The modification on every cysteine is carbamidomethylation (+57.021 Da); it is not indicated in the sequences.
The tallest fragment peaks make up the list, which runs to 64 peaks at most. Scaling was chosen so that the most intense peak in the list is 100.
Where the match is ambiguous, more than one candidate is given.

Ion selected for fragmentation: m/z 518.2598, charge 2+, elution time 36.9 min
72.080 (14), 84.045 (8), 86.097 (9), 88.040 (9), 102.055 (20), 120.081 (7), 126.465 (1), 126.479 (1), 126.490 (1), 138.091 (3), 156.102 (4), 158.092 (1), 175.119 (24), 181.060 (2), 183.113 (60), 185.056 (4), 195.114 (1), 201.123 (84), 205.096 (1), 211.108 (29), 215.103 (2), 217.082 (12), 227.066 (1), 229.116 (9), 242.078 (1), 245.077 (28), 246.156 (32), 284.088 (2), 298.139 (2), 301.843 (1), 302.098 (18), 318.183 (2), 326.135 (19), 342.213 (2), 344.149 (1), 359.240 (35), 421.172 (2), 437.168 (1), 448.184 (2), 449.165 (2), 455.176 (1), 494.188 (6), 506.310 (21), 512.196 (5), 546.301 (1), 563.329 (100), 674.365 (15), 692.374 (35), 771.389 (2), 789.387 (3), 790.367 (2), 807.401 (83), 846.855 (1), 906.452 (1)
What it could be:
- EVDEGFLAR [0.99]
Elemental formula: C45H70N12O16 | Monoisotopic mass: 1034.5033 Da | Error: +1.7 ppm | Intensity explained: 87% | Protein match: Mucin-7 protein (SMACR_00497, A0A8S9A2Q8) | Observed mass: 1034.505 Da | Order taken from the database: E1-V2
Peaks accounted for: 72.080 V immonium, 84.045 E-H2O immonium, 86.097 L/I immonium, 88.040 D immonium, 102.055 a1, 120.081 F immonium, 158.092 y1-NH3, 175.119 y1, 201.123 a2, 205.096 internal-GF, 211.108 b2-H2O, 215.103 internal-VD, 217.082 internal-DE-CO, 227.066 internal-DE-H2O, 229.116 b2, 245.077 internal-DE, 246.156 y2, 284.088 internal-DEG-H2O, 302.098 internal-DEG, 318.183 internal-GFL, 326.135 b3-H2O, 342.213 y3-NH3, 344.149 b3, 359.240 y3, 449.165 internal-DEGF, 455.176 b4-H2O, 506.310 y4, 512.196 b5-H2O, 546.301 y5-NH3, 563.329 y5, 674.365 y6-H2O, 692.374 y6, 789.387 y7-H2O, 790.367 b7, 807.401 y7

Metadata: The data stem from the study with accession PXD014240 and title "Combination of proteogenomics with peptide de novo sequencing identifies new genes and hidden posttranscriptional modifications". The material is from Sordaria macrospora. Sample conditions: strain: R19027 (wild type); genotype: wild type; genome: PRJNA391581; material: mycelium; time: 7 days; medium: BMM liquid medium; method: trypsin digestion, pH 8. Enzyme: trypsin.